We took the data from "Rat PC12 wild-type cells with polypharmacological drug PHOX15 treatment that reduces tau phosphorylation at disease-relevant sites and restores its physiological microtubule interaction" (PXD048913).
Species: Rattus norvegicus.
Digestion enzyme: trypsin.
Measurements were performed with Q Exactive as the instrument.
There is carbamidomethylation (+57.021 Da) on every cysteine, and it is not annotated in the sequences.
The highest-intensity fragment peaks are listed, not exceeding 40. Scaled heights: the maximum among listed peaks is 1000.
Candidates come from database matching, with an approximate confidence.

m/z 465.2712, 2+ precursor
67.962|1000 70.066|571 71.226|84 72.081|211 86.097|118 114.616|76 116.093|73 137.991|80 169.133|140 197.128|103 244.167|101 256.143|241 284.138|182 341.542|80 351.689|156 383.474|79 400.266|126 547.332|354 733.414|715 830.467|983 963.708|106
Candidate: VPWFPRK (prob. 99%)
PTMs: none; Mass error: -0.5 ppm; Matched intensity: 65%; Measured neutral mass: 928.528 Da
Ions assigned:
400.27: y3
547.33: y4
733.41: y5
830.47: y6
197.13: b2
169.13: a2
256.14: int(PW-CO)
284.14: int(PW)
70.07: Imm-P
72.08: Imm-V